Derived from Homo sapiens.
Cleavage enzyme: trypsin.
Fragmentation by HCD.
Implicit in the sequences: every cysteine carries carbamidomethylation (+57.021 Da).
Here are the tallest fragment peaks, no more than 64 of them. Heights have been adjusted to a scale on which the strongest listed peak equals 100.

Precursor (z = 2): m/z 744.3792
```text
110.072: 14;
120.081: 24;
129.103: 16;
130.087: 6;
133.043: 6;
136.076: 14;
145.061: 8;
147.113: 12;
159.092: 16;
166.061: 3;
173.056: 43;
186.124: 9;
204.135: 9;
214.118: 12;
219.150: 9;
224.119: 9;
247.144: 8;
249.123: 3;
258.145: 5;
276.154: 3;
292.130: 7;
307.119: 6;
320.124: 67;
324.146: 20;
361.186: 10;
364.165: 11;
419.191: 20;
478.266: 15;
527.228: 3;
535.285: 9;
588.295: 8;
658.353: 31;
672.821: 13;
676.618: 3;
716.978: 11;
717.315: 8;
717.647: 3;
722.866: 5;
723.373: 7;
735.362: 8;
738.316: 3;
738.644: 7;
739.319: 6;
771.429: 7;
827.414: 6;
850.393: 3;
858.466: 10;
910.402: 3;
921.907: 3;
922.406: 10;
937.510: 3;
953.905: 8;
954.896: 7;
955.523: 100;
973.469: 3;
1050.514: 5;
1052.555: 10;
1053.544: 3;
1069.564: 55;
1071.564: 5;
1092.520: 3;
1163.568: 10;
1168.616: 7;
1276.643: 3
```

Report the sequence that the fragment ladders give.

The precursor ion at m/z 744.3792 carries charge 2+, so its neutral mass is 1486.744 Da.

Starting from water plus a proton (19.018), the y series reads from the C-terminus:
y1 147.113: +128.095 = K
y2 276.154: +129.041 = E
y(n) 658.353: +382.199 = a gap (residues unknown)
y(n) 771.429: +113.076 = L/I
y(n) 858.466: +87.037 = S
y(n) 955.523: +97.057 = P
y(n) 1069.564: +114.041 = N
y(n) 1168.616: +99.052 = V
From the last y ion to the whole peptide (MH+): 319.14 = a gap (residues unknown)

Series: b; read from: N-terminus; start: a proton (1.007):
b(n) 173.056: +172.049 = a mass that would fit D + G
b(n) 320.124: +147.068 = F
b(n) 419.191: +99.067 = V
b(n) 717.315: +298.124 = a gap (residues unknown)

Combined: (172.049 Da)FVNPSL(382.199 Da)EK. These steps give only the mass of each gap. Any L could be I.

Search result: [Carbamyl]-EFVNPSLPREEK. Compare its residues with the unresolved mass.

172.049 = [Carbamyl]-E (calculated 172.048)
382.199 = PRE (calculated 382.196)
Calculated mass 1486.742 Da; observed 1486.744 Da.

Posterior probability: 99%
Peak annotations: y8+ (955.52), b2+ (320.12), y9+ (1069.56), b1+ (173.06), y5+ (658.35), F immonium (120.08), b3+ (419.19), y1-H2O+ (129.10), y8++ (478.27), y1+ (147.11), VN internal (214.12), FVN internal (361.19), y7+ (858.47), y9++ (535.29), VN-CO internal (186.12), FV-CO internal (219.15), precursor-H2O++ (735.36), b6+ (717.32), a1+ (145.06), FV internal (247.14), a2+ (292.13), y10+ (1168.62), y6+ (771.43), y1-NH3+ (130.09), y2-H2O+ (258.15), y2+ (276.15), y8-H2O+ (937.51)